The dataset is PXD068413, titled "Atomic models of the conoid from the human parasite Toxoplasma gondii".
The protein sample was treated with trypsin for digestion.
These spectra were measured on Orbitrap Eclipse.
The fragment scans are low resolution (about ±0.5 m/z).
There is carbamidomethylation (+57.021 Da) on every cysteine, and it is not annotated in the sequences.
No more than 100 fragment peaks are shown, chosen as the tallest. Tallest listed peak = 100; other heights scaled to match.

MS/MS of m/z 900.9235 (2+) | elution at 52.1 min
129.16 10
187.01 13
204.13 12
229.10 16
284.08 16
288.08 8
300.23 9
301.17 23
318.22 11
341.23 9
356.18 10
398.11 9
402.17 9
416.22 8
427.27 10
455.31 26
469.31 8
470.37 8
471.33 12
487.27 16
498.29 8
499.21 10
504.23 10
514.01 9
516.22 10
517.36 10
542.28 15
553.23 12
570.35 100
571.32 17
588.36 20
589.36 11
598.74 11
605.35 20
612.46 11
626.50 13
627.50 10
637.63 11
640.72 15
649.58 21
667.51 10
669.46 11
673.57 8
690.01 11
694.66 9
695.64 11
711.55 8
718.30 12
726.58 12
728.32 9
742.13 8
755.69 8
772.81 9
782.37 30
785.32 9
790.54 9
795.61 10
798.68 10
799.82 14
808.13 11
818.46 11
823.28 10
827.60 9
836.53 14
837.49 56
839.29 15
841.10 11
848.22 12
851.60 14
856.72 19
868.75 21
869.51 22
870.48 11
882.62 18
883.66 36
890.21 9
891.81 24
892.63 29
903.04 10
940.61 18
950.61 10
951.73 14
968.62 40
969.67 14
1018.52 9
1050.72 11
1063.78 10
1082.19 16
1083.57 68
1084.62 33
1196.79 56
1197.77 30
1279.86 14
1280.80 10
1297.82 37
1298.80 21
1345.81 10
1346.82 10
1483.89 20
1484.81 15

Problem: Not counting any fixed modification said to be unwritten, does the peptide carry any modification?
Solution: No modifications to list.

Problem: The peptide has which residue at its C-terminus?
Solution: A, that is, alanine.

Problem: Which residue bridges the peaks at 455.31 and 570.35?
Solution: Gap of 115.04 observed, consistent with residue mass 115.03 for aspartate (D).

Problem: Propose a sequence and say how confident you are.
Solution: RQGIDPDSVDLTGENNA (secure, 99%)

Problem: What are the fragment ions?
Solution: 570.35 (b5) | 1083.57 (b10) | 1196.79 (b11) | 968.62 (b9) | 1297.82 (b12) | 1084.62 (b10 M+1) | 1197.77 (b11 M+1) | 782.37 (b7) | 455.31 (b4) | 301.17 (y3-NH3) | 869.51 (b8) | 649.58 (b6-H2O or b12^2) | 1298.80 (b12 M+1) | 1483.89 (b14) | 605.35 (y6) | 588.36 (y6-NH3) | 571.32 (b5 M+1) | 487.27 (y5-NH3) | 1484.81 (b14 M+1) | 969.67 (b9 M+1) | 553.23 (b5-NH3) | 204.13 (y2) | 718.30 (y7) | 870.48 (b8 M+1) | 318.22 (y3) | 129.16 (a1) | 950.61 (b9-H2O) | 427.27 (a4) | 1346.82 (y13) | 667.51 (b6) | 504.23 (y5) | 300.23 (y3-H2O)

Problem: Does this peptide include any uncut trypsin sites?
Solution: Total missed: 1 (after R1).

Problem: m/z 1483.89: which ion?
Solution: Peak at m/z 1483.89, assigned b14: the first 14 residues (RQGIDPDSVDLTGE), charge 1+.

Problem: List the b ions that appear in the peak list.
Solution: b4, b5, b6, b7, b8, b9, b10, b11, b12 and b14.

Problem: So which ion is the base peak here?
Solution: The peak at m/z 570.35 comes from b5, that is, the first 5 residues (RQGID), charge 1+.